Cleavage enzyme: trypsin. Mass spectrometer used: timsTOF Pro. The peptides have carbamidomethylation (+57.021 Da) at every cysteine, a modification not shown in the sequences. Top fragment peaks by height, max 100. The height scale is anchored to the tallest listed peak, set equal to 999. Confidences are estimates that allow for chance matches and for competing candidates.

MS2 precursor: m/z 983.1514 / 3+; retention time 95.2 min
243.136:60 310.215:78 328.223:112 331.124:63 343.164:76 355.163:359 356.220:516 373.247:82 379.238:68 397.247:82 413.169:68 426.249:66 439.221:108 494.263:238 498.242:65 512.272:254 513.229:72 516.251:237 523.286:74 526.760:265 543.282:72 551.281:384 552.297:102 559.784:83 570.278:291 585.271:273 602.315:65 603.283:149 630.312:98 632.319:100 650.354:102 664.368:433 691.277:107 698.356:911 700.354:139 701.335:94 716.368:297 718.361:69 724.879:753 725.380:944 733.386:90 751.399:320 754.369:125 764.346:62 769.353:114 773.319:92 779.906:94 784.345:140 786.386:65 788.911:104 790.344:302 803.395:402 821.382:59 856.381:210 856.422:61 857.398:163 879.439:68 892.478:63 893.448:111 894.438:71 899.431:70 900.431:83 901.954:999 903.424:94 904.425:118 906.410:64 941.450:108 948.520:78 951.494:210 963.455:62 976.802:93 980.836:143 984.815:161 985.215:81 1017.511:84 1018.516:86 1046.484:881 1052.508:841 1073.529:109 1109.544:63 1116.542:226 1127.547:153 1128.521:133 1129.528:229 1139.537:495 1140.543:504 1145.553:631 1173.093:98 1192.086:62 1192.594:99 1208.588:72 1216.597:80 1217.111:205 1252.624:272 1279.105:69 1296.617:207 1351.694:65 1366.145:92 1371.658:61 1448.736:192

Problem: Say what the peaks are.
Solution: 439.221 y3 +YEK | 552.297 y4 +I | 769.353 y6 +GC | 856.381 y7 +S | 1052.508 y9 +PV | 526.760 y9^2 | 1139.537 y10 +S | 570.278 y10^2 | 1252.624 y11 +L | 1351.694 y12 +V | 1448.736 y13 +P | 724.879 y13^2 | 788.911 y14^2 +Q | 901.954 y16^2 +PE | 951.494 y17^2 +V | 1116.542 y20^2 +SNE | 1173.093 y21^2 +L | 1216.597 y22^2 +S | 1296.617 y23^2 +C | 243.136 b2 +[+42.0106]-SL | 356.220 b3 +I | 516.251 b4 +C | 603.283 b5 +S | 716.368 b6 +L | 803.395 b7 +S | 1046.484 b9 +NE | 1145.553 b10 +V | 1371.658 b12 +PE | 779.906 y14-H2O^2 | 893.448 y16-NH3^2 | 498.242 b4-H2O | 585.271 b5-H2O | 698.356 b6-H2O | 899.431 b8-H2O | 1127.547 b10-H2O | 1128.521 b10-NH3 | 328.223 a3 | 310.215 PVL internal | 331.124 SNE internal | 343.164 NEV internal | 355.163 PEQ internal | 397.247 PVLS internal | 551.281 PEQPV internal | 664.368 PEQPVL internal | 725.380 y13^2 iso1 | 1140.543 y10 iso1

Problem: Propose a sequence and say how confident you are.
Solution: [+42.0106]-SLICSLSNEVPEQPVLSPVSGCIYEK
Estimated probability: 99%

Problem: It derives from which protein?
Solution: Pre-mRNA-processing factor 19 (EDS130_LOCUS17974, A0A815WVX5, Adineta ricciae), residues 2 to 27; it is shared, with other genes numbering 12.

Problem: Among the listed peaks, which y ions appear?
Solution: y3, y4, y6, y7, y9, y10, y11, y12, y13, y14, y16, y17, y20, y21, y22 and y23.

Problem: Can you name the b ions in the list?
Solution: b2, b3, b4, b5, b6, b7, b9, b10 and b12.